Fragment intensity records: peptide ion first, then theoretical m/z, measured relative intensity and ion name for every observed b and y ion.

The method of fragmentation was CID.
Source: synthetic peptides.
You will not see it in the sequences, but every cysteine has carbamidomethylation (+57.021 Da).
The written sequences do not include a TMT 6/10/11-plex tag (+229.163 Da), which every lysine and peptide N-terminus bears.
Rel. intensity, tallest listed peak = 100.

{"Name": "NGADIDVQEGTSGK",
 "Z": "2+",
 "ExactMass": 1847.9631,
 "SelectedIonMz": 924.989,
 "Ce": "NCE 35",
 "mz": [344.213, 376.276, 401.235, 433.297, 472.272, 520.329, 587.299, 621.377, 678.398, 700.383, 807.441, 815.410, 914.478, 935.500, 1034.568, 1042.537, 1149.595, 1171.579, 1228.601, 1262.679, 1329.648, 1377.706, 1416.680, 1448.743, 1473.702, 1505.765],
 "intensity": [7.0, 5.0, 7.0, 10.0, 10.0, 12.0, 88.0, 6.0, 43.0, 14.0, 20.0, 100.0, 4.0, 17.0, 82.0, 17.0, 27.0, 24.0, 4.0, 57.0, 4.0, 10.0, 3.0, 3.0, 2.0, 8.0],
 "annotation": ["b(1)", "y(1)", "b(2)", "y(2)", "b(3)", "y(3)", "b(4)", "y(4)", "y(5)", "b(5)", "y(6)", "b(6)", "b(7)", "y(7)", "y(8)", "b(8)", "y(9)", "b(9)", "b(10)", "y(10)", "b(11)", "y(11)", "b(12)", "y(12)", "b(13)", "y(13)"]}

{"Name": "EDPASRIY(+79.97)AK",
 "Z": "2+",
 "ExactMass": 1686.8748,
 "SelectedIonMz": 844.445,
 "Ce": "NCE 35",
 "mz": [359.213, 376.276, 447.313, 474.240, 523.784, 559.302, 571.292, 607.828, 642.330, 656.810, 665.342, 690.343, 729.362, 803.427, 885.463, 959.528, 998.547, 1046.560, 1117.597, 1214.650, 1241.577, 1312.614, 1329.677],
 "intensity": [12.0, 11.0, 5.0, 100.0, 3.0, 46.0, 1.0, 88.0, 3.0, 3.0, 15.0, 4.0, 2.0, 9.0, 5.0, 9.0, 3.0, 3.0, 17.0, 86.0, 3.0, 6.0, 4.0],
 "annotation": ["b(1)", "y(1)", "y(2)", "b(2)", "y(6)²⁺", "y(7)²⁺", "b(3)", "y(8)²⁺", "b(4)", "b(9)²⁺", "y(9)²⁺", "y(3)", "b(5)", "y(4)", "b(6)", "y(5)", "b(7)", "y(6)", "y(7)", "y(8)", "b(8)", "b(9)", "y(9)"]}

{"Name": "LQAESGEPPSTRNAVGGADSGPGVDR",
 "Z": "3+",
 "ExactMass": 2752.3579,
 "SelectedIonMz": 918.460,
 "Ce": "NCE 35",
 "mz": [343.254, 344.175, 471.313, 542.350, 543.289, 600.310, 671.393, 687.342, 714.353, 741.891, 758.425, 764.877, 798.913, 802.369, 808.393, 815.446, 834.431, 856.919, 873.406, 883.965, 905.446, 930.428, 940.987, 944.489, 969.967, 976.505, 987.449, 998.478, 1034.019, 1041.994, 1077.535, 1086.517, 1106.515, 1142.033, 1157.555, 1183.083, 1206.063, 1232.617, 1271.597, 1290.130, 1427.699, 1596.818, 1766.923],
 "intensity": [6.0, 1.0, 8.0, 5.0, 4.0, 2.0, 14.0, 86.0, 1.0, 3.0, 6.0, 3.0, 7.0, 2.0, 4.0, 12.0, 5.0, 2.0, 2.0, 5.0, 46.0, 2.0, 3.0, 100.0, 1.0, 6.0, 6.0, 9.0, 84.0, 20.0, 5.0, 3.0, 14.0, 13.0, 3.0, 4.0, 18.0, 2.0, 4.0, 52.0, 1.0, 1.0, 1.0],
 "annotation": ["b(1)", "y(7)²⁺", "b(2)", "b(3)", "y(5)", "y(6)", "b(4)", "y(7)", "y(15)²⁺", "b(12)²⁺", "b(5)", "y(16)²⁺", "b(13)²⁺", "y(8)", "y(17)²⁺", "b(6)", "b(14)²⁺", "y(18)²⁺", "y(9)", "b(15)²⁺", "y(19)²⁺", "y(10)", "b(17)²⁺", "b(7)", "y(20)²⁺", "b(18)²⁺", "y(11)", "y(21)²⁺", "b(19)²⁺", "y(22)²⁺", "b(20)²⁺", "y(12)", "y(23)²⁺", "y(24)²⁺", "y(13)", "b(23)²⁺", "y(25)²⁺", "b(24)²⁺", "y(14)", "b(25)²⁺", "y(15)", "b(13)", "b(15)"]}

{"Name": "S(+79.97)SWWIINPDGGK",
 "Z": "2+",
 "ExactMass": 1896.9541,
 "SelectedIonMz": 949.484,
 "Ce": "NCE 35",
 "mz": [376.276, 397.169, 433.297, 484.201, 490.319, 605.346, 614.848, 670.280, 702.398, 816.441, 856.359, 929.525, 969.443, 1042.609, 1082.527, 1196.570, 1228.689, 1293.623, 1408.650, 1414.768, 1501.800, 1522.693],
 "intensity": [9.0, 8.0, 3.0, 1.0, 100.0, 7.0, 1.0, 9.0, 84.0, 78.0, 92.0, 50.0, 25.0, 38.0, 53.0, 47.0, 24.0, 4.0, 41.0, 9.0, 14.0, 2.0],
 "annotation": ["y(1)", "b(1)", "y(2)", "b(2)", "y(3)", "y(4)", "y(9)²⁺", "b(3)", "y(5)", "y(6)", "b(4)", "y(7)", "b(5)", "y(8)", "b(6)", "b(7)", "y(9)", "b(8)", "b(9)", "y(10)", "y(11)", "b(11)"]}

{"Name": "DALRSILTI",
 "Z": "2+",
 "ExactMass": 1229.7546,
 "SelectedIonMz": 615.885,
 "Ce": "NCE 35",
 "mz": [233.150, 343.213, 345.197, 351.729, 386.729, 416.234, 443.271, 499.813, 529.318, 550.337, 685.419, 702.451, 815.535, 885.536, 886.572, 998.620, 1099.667],
 "intensity": [14.3, 28.6, 42.8, 4.8, 28.6, 14.3, 28.6, 76.2, 19.0, 100.0, 4.8, 9.5, 14.3, 4.8, 81.0, 28.6, 4.8],
 "annotation": ["y(2)", "b(4)²⁺", "b(1)", "y(6)²⁺", "b(5)²⁺", "b(2)", "b(6)²⁺", "b(7)²⁺", "b(3)", "b(8)²⁺", "b(4)", "y(6)", "y(7)", "b(6)", "y(8)", "b(7)", "b(8)"]}

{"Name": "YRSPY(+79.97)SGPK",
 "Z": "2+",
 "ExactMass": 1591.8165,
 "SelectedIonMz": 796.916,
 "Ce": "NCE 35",
 "mz": [376.276, 393.234, 473.328, 522.752, 530.350, 532.244, 549.335, 560.755, 600.802, 609.281, 617.382, 636.367, 733.419, 860.412, 957.464, 976.449, 1044.496, 1063.481, 1120.503, 1200.598, 1217.555],
 "intensity": [9.0, 6.0, 17.0, 3.0, 17.0, 5.0, 30.0, 2.0, 9.0, 9.0, 12.0, 42.0, 100.0, 6.0, 72.0, 4.0, 34.0, 3.0, 7.0, 2.0, 4.0],
 "annotation": ["y(1)", "b(1)", "y(2)", "y(7)²⁺", "y(3)", "b(6)²⁺", "b(2)", "b(7)²⁺", "y(8)²⁺", "b(8)²⁺", "y(4)", "b(3)", "b(4)", "y(5)", "y(6)", "b(5)", "y(7)", "b(6)", "b(7)", "y(8)", "b(8)"]}

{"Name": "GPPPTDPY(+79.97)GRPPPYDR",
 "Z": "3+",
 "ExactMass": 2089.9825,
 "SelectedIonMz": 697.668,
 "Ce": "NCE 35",
 "mz": [287.192, 384.244, 479.249, 600.763, 649.290, 674.318, 679.398, 744.367, 794.425, 854.380, 901.429, 902.906, 958.943, 1297.573],
 "intensity": [2.0, 1.0, 4.0, 12.0, 100.0, 16.0, 3.0, 15.0, 86.0, 2.0, 1.0, 3.0, 17.0, 1.0],
 "annotation": ["b(1)", "b(2)", "y(8)²⁺", "y(9)²⁺", "y(10)²⁺", "b(10)²⁺", "b(5)", "y(6)", "b(6)", "y(14)²⁺", "b(14)²⁺", "y(15)²⁺", "b(15)²⁺", "y(10)"]}

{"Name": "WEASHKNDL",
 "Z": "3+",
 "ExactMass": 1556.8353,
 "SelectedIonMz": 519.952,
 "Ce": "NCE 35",
 "mz": [420.714, 428.248, 471.764, 507.283, 545.292, 599.343, 616.329, 703.361, 713.878, 718.430],
 "intensity": [41.7, 100.0, 25.0, 33.3, 50.0, 66.7, 33.3, 75.0, 8.3, 58.3],
 "annotation": ["b(5)²⁺", "y(5)²⁺", "y(6)²⁺", "y(7)²⁺", "b(2)", "b(6)²⁺", "b(3)", "b(4)", "b(8)²⁺", "y(4)"]}

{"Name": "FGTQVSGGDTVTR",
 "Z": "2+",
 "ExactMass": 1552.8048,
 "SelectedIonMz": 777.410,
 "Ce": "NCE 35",
 "mz": [276.167, 375.235, 377.239, 434.260, 476.283, 535.308, 591.310, 648.331, 663.366, 705.353, 762.435, 792.385, 849.467, 891.453, 906.488, 963.510, 1019.512, 1078.537, 1120.559, 1177.581, 1179.584, 1278.653, 1379.700],
 "intensity": [2.0, 2.0, 15.0, 8.0, 100.0, 11.0, 3.0, 2.0, 31.0, 10.0, 33.0, 23.0, 15.0, 15.0, 5.0, 6.0, 8.0, 89.0, 6.0, 26.0, 12.0, 6.0, 8.0],
 "annotation": ["y(2)", "y(3)", "b(1)", "b(2)", "y(4)", "b(3)", "y(5)", "y(6)", "b(4)", "y(7)", "b(5)", "y(8)", "b(6)", "y(9)", "b(7)", "b(8)", "y(10)", "b(9)", "y(11)", "y(12)", "b(10)", "b(11)", "b(12)"]}